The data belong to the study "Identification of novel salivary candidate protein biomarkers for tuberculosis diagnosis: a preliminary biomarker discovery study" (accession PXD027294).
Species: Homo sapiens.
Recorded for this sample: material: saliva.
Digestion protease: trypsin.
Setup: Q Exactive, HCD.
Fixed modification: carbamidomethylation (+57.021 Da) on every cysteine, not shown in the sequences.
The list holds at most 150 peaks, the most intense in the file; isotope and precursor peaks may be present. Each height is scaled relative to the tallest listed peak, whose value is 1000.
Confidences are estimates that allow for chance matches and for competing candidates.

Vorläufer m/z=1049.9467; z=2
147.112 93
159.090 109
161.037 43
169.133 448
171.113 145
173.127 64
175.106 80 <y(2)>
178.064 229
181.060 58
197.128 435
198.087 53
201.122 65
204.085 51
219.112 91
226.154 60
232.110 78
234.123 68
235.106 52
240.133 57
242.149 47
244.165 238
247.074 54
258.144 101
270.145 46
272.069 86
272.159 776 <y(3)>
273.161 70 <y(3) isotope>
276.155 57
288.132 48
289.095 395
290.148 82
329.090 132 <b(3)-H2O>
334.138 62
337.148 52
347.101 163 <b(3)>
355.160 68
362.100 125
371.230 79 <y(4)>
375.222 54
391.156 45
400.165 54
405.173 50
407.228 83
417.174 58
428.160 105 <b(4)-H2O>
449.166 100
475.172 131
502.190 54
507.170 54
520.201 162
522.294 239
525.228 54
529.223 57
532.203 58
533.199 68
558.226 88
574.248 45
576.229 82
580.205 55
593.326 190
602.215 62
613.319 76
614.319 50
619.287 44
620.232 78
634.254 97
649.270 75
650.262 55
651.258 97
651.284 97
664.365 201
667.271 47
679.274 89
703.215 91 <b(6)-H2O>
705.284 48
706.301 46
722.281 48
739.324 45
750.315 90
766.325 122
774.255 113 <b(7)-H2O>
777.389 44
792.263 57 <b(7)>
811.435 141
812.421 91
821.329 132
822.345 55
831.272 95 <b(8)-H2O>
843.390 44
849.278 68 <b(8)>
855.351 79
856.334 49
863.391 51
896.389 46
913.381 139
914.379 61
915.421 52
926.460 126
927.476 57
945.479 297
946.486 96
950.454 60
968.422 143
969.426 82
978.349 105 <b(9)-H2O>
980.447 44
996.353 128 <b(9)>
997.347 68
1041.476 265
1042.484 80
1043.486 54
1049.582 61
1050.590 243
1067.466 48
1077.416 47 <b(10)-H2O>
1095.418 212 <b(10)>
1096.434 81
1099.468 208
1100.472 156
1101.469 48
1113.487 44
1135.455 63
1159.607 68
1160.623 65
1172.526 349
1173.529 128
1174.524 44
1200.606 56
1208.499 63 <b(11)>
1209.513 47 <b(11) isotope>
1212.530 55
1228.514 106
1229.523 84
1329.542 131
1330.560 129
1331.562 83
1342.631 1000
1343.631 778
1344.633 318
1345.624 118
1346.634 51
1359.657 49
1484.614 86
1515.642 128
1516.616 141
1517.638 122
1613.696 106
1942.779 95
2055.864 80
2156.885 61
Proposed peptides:
1) EGCVCDAGFVLSGDTCVPVG: probable, 90%
Formula: C86H135N23O32S3
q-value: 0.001
Source protein: IgGFc-binding protein (FCGBP, Q9Y6R7)
Protein's organism: Homo sapiens
Neutral mass: 2097.879 Da